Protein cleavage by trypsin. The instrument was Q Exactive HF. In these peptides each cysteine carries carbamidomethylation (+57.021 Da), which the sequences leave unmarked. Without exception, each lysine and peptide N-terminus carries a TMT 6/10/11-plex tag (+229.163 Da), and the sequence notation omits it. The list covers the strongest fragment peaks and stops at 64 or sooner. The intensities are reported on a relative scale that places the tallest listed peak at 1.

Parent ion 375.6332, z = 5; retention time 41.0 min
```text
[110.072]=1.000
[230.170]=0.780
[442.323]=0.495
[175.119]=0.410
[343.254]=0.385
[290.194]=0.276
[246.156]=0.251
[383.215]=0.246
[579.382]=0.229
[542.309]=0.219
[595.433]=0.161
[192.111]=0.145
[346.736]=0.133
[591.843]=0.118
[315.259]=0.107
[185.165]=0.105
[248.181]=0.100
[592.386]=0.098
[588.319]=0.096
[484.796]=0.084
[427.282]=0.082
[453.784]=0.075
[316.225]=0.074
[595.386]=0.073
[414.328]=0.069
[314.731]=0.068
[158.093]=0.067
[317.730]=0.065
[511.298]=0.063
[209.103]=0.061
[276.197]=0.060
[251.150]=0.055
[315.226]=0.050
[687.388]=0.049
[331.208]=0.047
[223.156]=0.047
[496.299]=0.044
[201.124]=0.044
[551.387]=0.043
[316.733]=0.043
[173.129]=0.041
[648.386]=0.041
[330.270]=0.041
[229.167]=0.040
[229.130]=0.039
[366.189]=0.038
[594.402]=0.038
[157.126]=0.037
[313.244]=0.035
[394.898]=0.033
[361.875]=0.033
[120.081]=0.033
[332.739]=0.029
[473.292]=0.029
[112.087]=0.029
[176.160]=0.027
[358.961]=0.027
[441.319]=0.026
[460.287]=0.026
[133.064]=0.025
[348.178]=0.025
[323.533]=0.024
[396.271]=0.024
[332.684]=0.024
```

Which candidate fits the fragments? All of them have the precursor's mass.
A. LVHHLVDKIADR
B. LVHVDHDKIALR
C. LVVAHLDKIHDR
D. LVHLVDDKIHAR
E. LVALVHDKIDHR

D, i.e. LVHLVDDKIHAR. The number of matched b and y ions is 7 for A, 7 for B, 4 for C, 22 for D and 4 for E.

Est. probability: 99%
Matched peaks:
m/z 110.072: immonium H
m/z 112.087: immonium R-NH3
m/z 158.093: y(1)-NH3
m/z 175.119: y(1)
m/z 192.111: y(3)²⁺
m/z 209.103: int. HA
m/z 223.156: int. HL-CO
m/z 229.130: y(2)-NH3
m/z 230.170: cleaved tag
m/z 246.156: y(2)
m/z 251.150: int. HL
m/z 290.194: b(3)²⁺
m/z 315.259: a(1)
m/z 323.533: y(6)³⁺
m/z 343.254: b(1)
m/z 346.736: b(4)²⁺
m/z 361.875: y(7)³⁺
m/z 366.189: y(3)-NH3
m/z 383.215: y(3)
m/z 394.898: y(8)³⁺
m/z 396.271: b(5)²⁺
m/z 414.328: a(2)
m/z 427.282: y(5)²⁺
m/z 442.323: b(2)
m/z 453.784: b(6)²⁺
m/z 460.287: b(8)³⁺
m/z 473.292: int. DK
m/z 484.796: y(6)²⁺
m/z 496.299: y(4)
m/z 511.298: b(7)²⁺
m/z 542.309: y(7)²⁺
m/z 551.387: a(3)
m/z 579.382: b(3)
m/z 588.319: int. DDK
m/z 591.843: y(8)²⁺
m/z 648.386: y(9)²⁺
m/z 687.388: int. VDDK